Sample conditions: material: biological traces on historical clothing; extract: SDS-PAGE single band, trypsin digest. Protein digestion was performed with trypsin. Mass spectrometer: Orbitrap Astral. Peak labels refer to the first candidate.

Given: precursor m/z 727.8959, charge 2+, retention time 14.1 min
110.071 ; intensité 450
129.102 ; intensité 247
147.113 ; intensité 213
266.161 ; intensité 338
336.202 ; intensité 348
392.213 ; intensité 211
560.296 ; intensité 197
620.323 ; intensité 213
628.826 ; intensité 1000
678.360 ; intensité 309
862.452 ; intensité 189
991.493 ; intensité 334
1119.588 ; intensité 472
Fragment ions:
* 147.113 = y1 +K
* 392.213 = y4 +SSA
* 862.452 = y8
* 991.493 = y9 +E
* 1119.588 = y10 +K
* 560.296 = y10^2
* 628.826 = y11^2 +H
* 678.360 = y12^2 +V
* 336.202 = b3 +VVH
* 129.102 = y1-H2O
* 266.161 = internal-HK
* 110.071 = Imm-H
Putative peptide: VVHKEEDLISSAK [confident]
Modified residues: none; Calculated monoisotopic mass: 1453.7777 Da; Error: -0.3 ppm; Share of listed intensity explained: 95%; Bond coverage: 7 of 12